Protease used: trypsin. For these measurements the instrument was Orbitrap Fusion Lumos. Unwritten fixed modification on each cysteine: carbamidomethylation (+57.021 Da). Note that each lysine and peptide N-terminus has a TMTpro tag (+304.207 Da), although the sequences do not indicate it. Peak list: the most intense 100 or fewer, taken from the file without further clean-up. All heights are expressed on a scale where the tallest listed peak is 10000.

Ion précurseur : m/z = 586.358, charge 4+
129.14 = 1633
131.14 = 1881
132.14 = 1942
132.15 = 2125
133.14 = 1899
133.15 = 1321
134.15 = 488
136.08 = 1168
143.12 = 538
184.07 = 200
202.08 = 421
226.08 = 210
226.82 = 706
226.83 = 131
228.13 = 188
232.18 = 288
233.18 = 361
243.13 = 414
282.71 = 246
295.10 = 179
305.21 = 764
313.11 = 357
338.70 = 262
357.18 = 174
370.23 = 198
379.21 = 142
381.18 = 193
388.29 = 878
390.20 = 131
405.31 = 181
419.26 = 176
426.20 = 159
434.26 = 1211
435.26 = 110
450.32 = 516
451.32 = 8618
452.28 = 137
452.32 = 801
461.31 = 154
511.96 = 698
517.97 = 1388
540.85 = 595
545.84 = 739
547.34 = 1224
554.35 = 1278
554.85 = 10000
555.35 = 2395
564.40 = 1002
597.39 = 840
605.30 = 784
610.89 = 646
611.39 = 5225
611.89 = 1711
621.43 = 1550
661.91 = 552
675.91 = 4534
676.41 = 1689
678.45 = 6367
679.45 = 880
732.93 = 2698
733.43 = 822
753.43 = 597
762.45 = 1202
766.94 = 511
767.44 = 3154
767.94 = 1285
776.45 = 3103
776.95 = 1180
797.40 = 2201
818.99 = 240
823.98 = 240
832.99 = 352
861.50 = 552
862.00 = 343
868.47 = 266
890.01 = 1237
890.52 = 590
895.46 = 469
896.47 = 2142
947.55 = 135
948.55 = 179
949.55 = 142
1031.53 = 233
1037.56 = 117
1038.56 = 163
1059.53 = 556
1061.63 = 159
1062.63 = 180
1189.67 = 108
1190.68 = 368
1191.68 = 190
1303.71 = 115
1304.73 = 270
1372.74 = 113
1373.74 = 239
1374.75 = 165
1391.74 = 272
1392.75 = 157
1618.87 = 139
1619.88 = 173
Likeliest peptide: ELEKLENSLGGIK
Confidence: 99%
Calculated mass: 2341.4038 Da | Cleavages seen: 11 of 12 | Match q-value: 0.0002 | Neutral mass: 2341.403 Da
Annotated peaks: y1 = 451.32, y2 = 564.40, y2^2 = 282.71, y3 = 621.43, y4 = 678.45, b1 = 434.26, b2 = 547.34, b4^2 = 554.85, b5^2 = 611.39, b6^2 = 675.91, b7^2 = 732.93, b8^2 = 776.45, b9^2 = 832.99, b10^2 = 861.50, b11^2 = 890.01, b4-H2O^2 = 545.84, b8-H2O^2 = 767.44, b9-H2O^2 = 823.98, internal-NS-H2O = 184.07, internal-NS = 202.08, internal-LGG = 228.13, internal-LE = 243.13, internal-LEN = 357.18, intact tag = 305.21, reporter ion = 129.14, reporter ion = 131.14, reporter ion = 132.14, reporter ion = 132.15, reporter ion = 133.14, reporter ion = 133.15, reporter ion = 134.15, b1 iso1 = 435.26, y1 iso1 = 452.32, b4^2 iso1 = 555.35, b5^2 iso1 = 611.89, b6^2 iso1 = 676.41, y4 iso1 = 679.45, b7^2 iso1 = 733.43, b8-H2O^2 iso1 = 767.94, b8^2 iso1 = 776.95, b10^2 iso1 = 862.00, b11^2 iso1 = 890.52